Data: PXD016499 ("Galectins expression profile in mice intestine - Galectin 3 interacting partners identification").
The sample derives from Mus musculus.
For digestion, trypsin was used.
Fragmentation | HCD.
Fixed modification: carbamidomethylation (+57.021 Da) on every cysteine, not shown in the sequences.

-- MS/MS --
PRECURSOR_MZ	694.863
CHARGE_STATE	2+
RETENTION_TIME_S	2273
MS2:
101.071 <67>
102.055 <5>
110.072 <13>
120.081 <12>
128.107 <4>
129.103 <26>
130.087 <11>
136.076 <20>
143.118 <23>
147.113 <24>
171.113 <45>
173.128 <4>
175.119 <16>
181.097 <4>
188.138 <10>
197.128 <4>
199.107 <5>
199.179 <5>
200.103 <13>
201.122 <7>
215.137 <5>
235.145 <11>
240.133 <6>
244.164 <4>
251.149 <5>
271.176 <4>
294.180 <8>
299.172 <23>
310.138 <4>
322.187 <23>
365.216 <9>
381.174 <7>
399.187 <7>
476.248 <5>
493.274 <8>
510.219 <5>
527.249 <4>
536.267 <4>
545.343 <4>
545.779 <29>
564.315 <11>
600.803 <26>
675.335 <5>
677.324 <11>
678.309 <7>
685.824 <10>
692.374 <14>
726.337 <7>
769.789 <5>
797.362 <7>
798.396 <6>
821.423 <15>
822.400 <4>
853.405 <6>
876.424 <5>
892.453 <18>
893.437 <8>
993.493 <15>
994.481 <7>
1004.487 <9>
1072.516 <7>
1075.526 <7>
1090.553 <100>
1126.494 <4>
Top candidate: VAQPTAEQAQAFK
Posterior probability: 0.99
Close rivals: none found
Theoretical neutral mass: 1387.7096 Da; Explained intensity: 66%; Neutral mass: 1387.711 Da
Identified fragments:
y10+: 1090.553
Q immonium: 101.071
b2+: 171.113
y10++: 545.779
y11-H2O++: 600.803
y1-H2O+: 129.103
y1+: 147.113
b3+: 299.172
a2+: 143.118
y8+: 892.453
y9+: 993.493
y7+: 821.423
y6+: 692.374
int. AQ: 200.103
F immonium: 120.081
y1-NH3+: 130.087
y5+: 564.315
y3+: 365.216
y4+: 493.274
y2+: 294.180
int. PTAE: 399.187
int. PT: 199.107
y4-NH3+: 476.248
E immonium: 102.055
int. PTAEQ: 527.249
a3+: 271.176
int. PT-H2O: 181.097